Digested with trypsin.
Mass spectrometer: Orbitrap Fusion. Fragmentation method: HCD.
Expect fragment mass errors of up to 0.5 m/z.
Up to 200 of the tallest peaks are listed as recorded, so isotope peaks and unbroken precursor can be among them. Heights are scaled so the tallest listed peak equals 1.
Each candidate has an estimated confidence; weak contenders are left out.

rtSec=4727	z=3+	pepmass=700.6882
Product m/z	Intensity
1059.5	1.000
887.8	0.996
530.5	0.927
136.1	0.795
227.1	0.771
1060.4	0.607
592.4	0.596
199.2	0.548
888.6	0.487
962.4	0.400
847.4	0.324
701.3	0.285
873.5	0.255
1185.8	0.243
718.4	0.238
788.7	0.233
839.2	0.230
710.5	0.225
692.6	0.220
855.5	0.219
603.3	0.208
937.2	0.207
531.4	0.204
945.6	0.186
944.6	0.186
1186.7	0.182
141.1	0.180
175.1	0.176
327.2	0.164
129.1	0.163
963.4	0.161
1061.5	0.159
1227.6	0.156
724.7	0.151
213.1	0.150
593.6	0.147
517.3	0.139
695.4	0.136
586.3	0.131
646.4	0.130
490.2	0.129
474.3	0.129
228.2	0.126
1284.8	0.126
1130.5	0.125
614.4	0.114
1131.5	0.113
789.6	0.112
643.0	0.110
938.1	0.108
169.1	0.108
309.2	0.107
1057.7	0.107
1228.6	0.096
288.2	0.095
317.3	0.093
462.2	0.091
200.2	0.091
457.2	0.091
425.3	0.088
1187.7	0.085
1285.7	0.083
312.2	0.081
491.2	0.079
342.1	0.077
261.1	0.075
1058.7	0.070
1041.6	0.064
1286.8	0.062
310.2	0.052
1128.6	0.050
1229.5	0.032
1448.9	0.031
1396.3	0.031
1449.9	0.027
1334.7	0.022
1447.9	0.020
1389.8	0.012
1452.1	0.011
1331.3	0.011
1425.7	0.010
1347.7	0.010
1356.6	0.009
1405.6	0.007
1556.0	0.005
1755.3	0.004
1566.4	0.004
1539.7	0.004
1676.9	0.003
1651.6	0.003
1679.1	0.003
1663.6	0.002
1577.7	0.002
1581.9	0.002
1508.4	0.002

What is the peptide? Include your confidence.
* APTLLTLYPAPDEDEAVER (confidence 99%)

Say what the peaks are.
1059.5 y9; 530.5 y9++; 136.1 Y immonium; 1060.4 y9 isotope; 962.4 y8; 847.4 y7; 873.5 b8; 718.4 y6; 710.5 b7; 855.5 b8-H2O; 603.3 y5; 141.1 a2; 175.1 y1; 963.4 y8 isotope; 1227.6 y11; 586.3 y5-NH3; 474.3 y4; 1130.5 y10; 614.4 y11++; 1131.5 y10 isotope; 169.1 b2; 1228.6 y11 isotope; 457.2 y4-NH3; 1041.6 b10

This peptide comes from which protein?
Dedicator of cytokinesis protein 6 (Dock6, Q8VDR9), residues 228 to 246 (shared; other genes: 1).

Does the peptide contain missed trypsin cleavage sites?
No.

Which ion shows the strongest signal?
It is y9 at m/z 1059.5: the last 9 residues (PDEDEAVER), charge 1+.